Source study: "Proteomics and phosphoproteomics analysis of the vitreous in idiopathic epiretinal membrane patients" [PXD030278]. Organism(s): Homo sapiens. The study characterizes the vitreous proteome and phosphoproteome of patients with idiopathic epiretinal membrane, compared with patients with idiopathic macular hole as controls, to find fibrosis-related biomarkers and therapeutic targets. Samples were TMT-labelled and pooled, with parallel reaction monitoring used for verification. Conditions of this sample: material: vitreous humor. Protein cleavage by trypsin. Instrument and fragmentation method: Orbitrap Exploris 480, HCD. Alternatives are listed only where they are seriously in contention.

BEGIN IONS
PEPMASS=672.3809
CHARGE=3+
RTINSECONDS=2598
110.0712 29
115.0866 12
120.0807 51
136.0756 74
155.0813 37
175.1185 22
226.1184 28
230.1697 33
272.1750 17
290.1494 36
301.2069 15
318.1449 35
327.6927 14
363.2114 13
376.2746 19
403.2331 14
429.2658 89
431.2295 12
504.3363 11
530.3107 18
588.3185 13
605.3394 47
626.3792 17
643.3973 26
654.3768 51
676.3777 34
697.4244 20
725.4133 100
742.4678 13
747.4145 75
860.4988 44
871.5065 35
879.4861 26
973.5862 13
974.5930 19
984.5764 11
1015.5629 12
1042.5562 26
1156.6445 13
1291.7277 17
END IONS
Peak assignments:
175.1185: y1
605.3394: y5
676.3777: y6
747.4145: y7
860.4988: y8
973.5862: y9
301.2069: b1
429.2658: b2
654.3768: b4
725.4133: b5
879.4861: b7
1042.5562: b8
588.3185: y5-NH3
626.3792: a4
155.0813: int. PG
226.1184: int. QP
318.1449: int. PGY
431.2295: int. PGYL
120.0807: imm F
136.0756: imm Y
230.1697: whole tag
Hits:
  [TMT6plex]-AQPQAPGYLIAAPSVFR	0.99
Formula: C91[13C]4H148N23[15N]O24 | Source protein: C3 and PZP-like alpha-2-macroglobulin domain-containing protein 8 (CPAMD8, Q8IZJ3) | Residues: 26-42 | Precursor neutral mass: 2014.121 Da | Peptide ends: one end was not made by the enzyme